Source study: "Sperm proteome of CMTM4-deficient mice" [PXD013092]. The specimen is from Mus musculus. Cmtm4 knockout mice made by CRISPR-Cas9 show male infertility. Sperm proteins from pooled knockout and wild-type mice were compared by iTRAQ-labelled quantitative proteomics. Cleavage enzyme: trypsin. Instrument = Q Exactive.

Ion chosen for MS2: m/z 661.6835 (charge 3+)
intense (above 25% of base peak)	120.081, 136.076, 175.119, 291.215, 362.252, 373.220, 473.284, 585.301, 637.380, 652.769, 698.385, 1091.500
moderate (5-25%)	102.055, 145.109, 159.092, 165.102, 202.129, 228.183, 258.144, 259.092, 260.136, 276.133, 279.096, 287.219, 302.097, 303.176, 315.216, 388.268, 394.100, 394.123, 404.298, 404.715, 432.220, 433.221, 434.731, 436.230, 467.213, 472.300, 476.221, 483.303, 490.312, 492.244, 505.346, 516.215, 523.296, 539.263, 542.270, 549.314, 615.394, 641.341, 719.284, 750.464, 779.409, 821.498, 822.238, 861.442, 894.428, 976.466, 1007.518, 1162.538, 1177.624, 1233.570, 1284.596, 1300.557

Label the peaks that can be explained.
291.215 is y1 +K(+144.10) | 362.252 is y2 +A | 490.312 is y3 +Q | 637.380 is y4 +F | 750.464 is y5 +I | 821.498 is y6 +A | 260.136 is b1 +(+144.10)-D | 373.220 is b2 +I | 585.301 is b4 +PD | 698.385 is b5 +L | 861.442 is b6 +Y | 976.466 is b7 +D | 1091.500 is b8 +D | 1162.538 is b9 +A | 1233.570 is b10 +A | 472.300 is y3-H2O | 473.284 is y3-NH3 | 276.133 is internal-FQ | 279.096 is internal-YD | 302.097 is internal-DDA | 394.123 is internal-YDD | 719.284 is internal-PDLYDD | 120.081 is Imm-F | 136.076 is Imm-Y | 145.109 is whole tag

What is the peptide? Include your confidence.
(+144.10)-DIPDLYDDAAIFQAK(+144.10)
Estimated probability: 99%

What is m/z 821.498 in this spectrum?
At m/z 821.498: y6, corresponding to the last 6 residues (AIFQAK), charge 1+.

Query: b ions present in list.
b1, b2, b4, b5, b6, b7, b8, b9 and b10.